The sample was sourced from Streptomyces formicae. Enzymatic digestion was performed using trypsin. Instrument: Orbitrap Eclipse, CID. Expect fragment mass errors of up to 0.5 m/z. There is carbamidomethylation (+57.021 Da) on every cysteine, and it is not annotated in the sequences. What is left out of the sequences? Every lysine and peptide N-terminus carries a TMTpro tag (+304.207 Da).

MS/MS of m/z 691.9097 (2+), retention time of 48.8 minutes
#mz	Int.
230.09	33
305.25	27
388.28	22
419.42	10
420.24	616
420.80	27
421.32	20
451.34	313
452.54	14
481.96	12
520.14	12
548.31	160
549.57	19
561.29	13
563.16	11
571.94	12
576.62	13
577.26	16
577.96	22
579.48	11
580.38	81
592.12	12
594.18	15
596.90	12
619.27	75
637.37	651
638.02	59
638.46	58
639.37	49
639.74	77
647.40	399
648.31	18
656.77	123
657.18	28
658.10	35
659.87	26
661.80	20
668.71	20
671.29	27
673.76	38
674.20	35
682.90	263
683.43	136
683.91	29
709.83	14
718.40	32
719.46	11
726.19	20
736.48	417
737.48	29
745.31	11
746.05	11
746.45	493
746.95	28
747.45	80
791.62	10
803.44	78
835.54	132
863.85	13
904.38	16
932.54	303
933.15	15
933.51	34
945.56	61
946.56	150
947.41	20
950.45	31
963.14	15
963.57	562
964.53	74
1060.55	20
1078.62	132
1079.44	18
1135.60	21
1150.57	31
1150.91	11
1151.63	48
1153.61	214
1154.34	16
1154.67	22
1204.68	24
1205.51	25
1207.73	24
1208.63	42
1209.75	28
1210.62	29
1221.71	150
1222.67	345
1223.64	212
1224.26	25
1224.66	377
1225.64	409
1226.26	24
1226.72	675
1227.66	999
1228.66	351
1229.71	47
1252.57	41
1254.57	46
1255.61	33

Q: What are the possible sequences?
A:
1. DQVVGEK, probability 99%

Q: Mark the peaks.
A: b1 = 420.24, y1 = 451.34, b2 = 548.31, y2 = 580.38, y3 = 637.37, b3 = 647.40, b3 M+1 = 648.31, precursor-H2O 2+ = 682.90, y4 = 736.48, y4 M+1 = 737.48, b4 = 746.45, b5 = 803.44, y5 = 835.54, b6 = 932.54, y6-H2O = 945.56, y6-NH3 = 946.56, y6-NH3 M+1 = 947.41, y6 = 963.57, y6 M+1 = 964.53

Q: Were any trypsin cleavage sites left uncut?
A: No missed cleavages.

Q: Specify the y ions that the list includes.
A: y1, y2, y3, y4, y5 and y6.